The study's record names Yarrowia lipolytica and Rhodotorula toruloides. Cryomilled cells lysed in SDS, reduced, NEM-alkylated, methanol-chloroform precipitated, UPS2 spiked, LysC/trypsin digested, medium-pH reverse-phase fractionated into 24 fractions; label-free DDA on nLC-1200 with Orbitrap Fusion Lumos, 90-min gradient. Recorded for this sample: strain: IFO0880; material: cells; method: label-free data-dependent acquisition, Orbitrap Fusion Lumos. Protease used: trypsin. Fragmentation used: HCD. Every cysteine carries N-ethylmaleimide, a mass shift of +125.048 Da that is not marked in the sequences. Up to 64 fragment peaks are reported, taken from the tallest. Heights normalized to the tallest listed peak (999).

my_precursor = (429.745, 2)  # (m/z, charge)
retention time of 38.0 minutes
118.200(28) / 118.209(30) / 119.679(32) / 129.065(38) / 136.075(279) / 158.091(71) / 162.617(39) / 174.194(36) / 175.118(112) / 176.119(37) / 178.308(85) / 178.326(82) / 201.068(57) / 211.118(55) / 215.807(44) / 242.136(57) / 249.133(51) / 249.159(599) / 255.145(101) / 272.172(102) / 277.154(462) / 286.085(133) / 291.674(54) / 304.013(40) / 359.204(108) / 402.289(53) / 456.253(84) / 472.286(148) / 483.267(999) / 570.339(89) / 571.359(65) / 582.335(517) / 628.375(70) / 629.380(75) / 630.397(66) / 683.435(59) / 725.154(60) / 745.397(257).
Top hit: LYVPNPR
Conf.: high, 99%
PTMs: none
Formula: C40H63N11O10
Calculated mass: 857.4759 Da
Intensity explained: 69%
Backbone bonds with an ion: 5 of 6
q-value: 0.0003
Measured neutral mass: 857.475 Da
Labelled peaks: {"136.075": "immonium Y", "158.091": "y1-NH3+", "175.118": "y1+", "176.119": "y1+ 13C", "242.136": "y4++", "249.159": "a2+", "255.145": "y2-NH3+", "272.172": "y2+", "277.154": "b2+", "291.674": "y5++", "483.267": "y4+", "582.335": "y5+", "745.397": "y6+"}